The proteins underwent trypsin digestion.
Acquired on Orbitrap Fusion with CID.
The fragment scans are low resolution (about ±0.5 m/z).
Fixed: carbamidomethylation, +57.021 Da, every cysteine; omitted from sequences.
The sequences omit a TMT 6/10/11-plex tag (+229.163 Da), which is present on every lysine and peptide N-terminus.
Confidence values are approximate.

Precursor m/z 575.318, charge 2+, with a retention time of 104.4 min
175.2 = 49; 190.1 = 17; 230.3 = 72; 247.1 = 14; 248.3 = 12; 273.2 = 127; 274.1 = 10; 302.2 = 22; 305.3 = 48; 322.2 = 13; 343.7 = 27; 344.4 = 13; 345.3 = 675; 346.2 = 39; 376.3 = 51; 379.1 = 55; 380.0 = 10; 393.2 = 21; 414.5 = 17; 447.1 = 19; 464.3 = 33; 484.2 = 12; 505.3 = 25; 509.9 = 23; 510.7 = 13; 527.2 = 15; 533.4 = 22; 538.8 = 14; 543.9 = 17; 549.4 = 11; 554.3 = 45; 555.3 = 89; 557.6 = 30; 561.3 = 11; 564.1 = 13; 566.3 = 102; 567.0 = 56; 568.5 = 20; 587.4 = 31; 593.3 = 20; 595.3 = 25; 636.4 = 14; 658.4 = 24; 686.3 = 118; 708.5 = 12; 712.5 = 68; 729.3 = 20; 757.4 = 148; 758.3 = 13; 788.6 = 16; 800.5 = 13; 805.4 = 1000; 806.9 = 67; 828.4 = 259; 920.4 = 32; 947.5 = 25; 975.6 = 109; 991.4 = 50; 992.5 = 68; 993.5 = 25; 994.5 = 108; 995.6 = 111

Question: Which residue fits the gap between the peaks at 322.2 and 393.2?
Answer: The distance between the peaks is 71.0, which fits the residue mass of alanine (A), 71.0.

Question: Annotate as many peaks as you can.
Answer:
175.2,y1 +R
322.2,y2 +F
393.2,y3 +A
464.3,y4 +A
595.3,y5 +M
805.4,y7 +PL
345.3,b1 +D
555.3,b3 +PL
686.3,b4 +M
757.4,b5 +A
828.4,b6 +A
975.6,b7 +F
376.3,y3-NH3
658.4,a4
566.3,prec-H2O++
758.3,b5 iso1

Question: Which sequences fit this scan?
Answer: DPLMAAFR
Certainty: very strong

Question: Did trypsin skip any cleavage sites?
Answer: No missed sites.